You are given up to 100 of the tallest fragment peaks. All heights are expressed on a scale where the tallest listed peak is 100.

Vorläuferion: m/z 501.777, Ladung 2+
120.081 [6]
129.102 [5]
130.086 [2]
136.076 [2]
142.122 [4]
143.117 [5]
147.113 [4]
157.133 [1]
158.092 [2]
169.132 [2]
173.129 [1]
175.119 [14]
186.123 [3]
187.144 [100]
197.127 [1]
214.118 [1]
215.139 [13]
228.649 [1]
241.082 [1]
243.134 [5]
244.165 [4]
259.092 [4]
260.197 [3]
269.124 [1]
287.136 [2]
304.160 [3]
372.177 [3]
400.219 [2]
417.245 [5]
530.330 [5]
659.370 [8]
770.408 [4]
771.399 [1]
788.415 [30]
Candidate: TIEEIIER
Posterior probability: 99%
Next best: none in contention
Formula: C43H75N11O16
Calculated monoisotopic mass: 1001.5393 Da
Cleavages seen: 6 of 7
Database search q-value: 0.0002
Protein: aldehyde dehydrogenase (NAD(+)) (ALDH2, A0A8V1ABW8)
Location: 497-504
Residues whose order the peaks leave open: T1-I2
Fragment matches: 158.092 = y(1)-17 | 175.119 = y(1) | 187.144 = a(2) | 197.127 = b(2)-18 | 215.139 = b(2) | 241.082 = int EE-18 | 243.134 = int IE | 259.092 = int EE | 287.136 = y(2)-17 | 304.160 = y(2) | 372.177 = int IEE | 400.219 = y(3)-17 | 417.245 = y(3) | 530.330 = y(4) | 659.370 = y(5) | 770.408 = y(6)-18 | 788.415 = y(6)

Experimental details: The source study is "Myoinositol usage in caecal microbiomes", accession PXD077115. The analysed material came from Gallus gallus. Recorded for this sample: material: enrichment culture cell pellet from caecal digesta; treatment: 13C-labelled myo-inositol, 1 mM; dose: 1 mM; time: 8 hour incubation; medium: anaerobic minimal medium, 39 °C. The peptides result from digestion with trypsin. Fragmentation: HCD; instrument: Q Exactive HF.